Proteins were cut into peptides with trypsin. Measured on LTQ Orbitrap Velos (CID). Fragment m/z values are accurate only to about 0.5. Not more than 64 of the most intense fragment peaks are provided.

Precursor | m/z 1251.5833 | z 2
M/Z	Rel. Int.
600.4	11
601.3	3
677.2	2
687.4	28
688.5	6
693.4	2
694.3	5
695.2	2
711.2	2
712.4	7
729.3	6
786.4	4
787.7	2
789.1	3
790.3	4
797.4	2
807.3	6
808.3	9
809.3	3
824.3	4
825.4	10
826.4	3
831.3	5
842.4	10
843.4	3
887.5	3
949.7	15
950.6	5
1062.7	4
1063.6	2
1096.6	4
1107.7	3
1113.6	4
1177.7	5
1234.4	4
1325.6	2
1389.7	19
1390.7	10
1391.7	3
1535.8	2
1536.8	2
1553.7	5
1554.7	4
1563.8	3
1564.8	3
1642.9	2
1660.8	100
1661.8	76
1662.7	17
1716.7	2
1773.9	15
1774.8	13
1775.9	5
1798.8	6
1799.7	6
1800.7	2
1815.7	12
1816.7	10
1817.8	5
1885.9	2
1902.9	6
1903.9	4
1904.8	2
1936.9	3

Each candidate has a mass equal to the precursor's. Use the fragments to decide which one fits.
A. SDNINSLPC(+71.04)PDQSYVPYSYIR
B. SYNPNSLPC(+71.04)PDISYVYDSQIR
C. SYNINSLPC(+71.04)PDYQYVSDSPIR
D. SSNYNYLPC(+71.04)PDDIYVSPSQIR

Result: D, SSNYNYLPC(+71.04)PDDIYVSPSQIR. How many b and y ions match? 3 for A, 0 for B, 2 for C and 23 for D.

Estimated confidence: very strong
Marked peaks: 600.4 -> y5, 687.4 -> y6, 786.4 -> y7, 949.7 -> y8, 1062.7 -> y9, 1177.7 -> y10, 1389.7 -> y12, 1563.8 -> y13, 1660.8 -> y14, 1773.9 -> y15, 887.5 -> y15++, 1107.7 -> y18++, 729.3 -> b6, 842.4 -> b7, 1113.6 -> b9, 1325.6 -> b11, 1553.7 -> b13, 1716.7 -> b14, 1815.7 -> b15, 1902.9 -> b16, 1642.9 -> y14-H2O, 711.2 -> b6-H2O, 712.4 -> b6-NH3, 824.3 -> b7-H2O, 825.4 -> b7-NH3, 1096.6 -> b9-NH3, 1535.8 -> b13-H2O, 1536.8 -> b13-NH3, 1798.8 -> b15-NH3, 1885.9 -> b16-NH3, 601.3 -> y5 isotope, 688.5 -> y6 isotope, 826.4 -> b7-NH3 isotope, 843.4 -> b7 isotope, 950.6 -> y8 isotope, 1063.6 -> y9 isotope, 1390.7 -> y12 isotope, 1554.7 -> b13 isotope, 1564.8 -> y13 isotope, 1661.8 -> y14 isotope, 1774.8 -> y15 isotope, 1799.7 -> b15-NH3 isotope, 1816.7 -> b15 isotope, 1903.9 -> b16 isotope